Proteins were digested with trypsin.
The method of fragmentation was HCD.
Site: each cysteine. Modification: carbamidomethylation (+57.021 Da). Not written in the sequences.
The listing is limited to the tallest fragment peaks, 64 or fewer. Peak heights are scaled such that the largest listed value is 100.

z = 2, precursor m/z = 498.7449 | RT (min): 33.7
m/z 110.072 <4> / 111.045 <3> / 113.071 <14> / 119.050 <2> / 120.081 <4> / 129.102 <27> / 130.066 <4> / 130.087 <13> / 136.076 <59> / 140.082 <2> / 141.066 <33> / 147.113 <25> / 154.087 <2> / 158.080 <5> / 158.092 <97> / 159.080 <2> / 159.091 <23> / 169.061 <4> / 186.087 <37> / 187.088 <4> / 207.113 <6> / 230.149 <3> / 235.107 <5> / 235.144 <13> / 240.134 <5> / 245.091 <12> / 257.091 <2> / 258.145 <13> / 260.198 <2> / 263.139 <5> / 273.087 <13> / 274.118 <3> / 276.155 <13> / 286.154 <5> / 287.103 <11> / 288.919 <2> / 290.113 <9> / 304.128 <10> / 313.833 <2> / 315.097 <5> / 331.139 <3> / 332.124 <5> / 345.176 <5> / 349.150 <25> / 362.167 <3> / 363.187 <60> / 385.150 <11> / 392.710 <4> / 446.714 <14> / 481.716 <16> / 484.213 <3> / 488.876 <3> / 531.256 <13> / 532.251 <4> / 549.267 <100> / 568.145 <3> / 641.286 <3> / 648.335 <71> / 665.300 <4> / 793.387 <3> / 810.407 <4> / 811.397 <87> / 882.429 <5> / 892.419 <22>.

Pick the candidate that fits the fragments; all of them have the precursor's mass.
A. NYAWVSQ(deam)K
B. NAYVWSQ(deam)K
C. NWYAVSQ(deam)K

B
Matching the b and y ions to the spectrum gives 6 for A, 9 for B and 4 for C.

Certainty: 0.99
Ion assignments:
| m/z | ion |
|---|---|
| 147.113 | y1 +K |
| 276.155 | y2 +Q(deam) |
| 363.187 | y3 +S |
| 549.267 | y4 +W |
| 648.335 | y5 +V |
| 811.397 | y6 +Y |
| 882.429 | y7 +A |
| 186.087 | b2 +NA |
| 349.150 | b3 +Y |
| 129.102 | y1-H2O |
| 130.087 | y1-NH3 |
| 258.145 | y2-H2O |
| 345.176 | y3-H2O |
| 531.256 | y4-H2O |
| 793.387 | y6-H2O |
| 169.061 | b2-NH3 |
| 331.139 | b3-H2O |
| 332.124 | b3-NH3 |
| 158.092 | a2 |
| 207.113 | internal AY-CO |
| 235.107 | internal AY |
| 235.144 | internal YV-CO |
| 263.139 | internal YV |
| 274.118 | internal WS |
| 286.154 | internal VW |
| 136.076 | Imm-Y |
| 159.091 | Imm-W |
| 187.088 | b2 13C |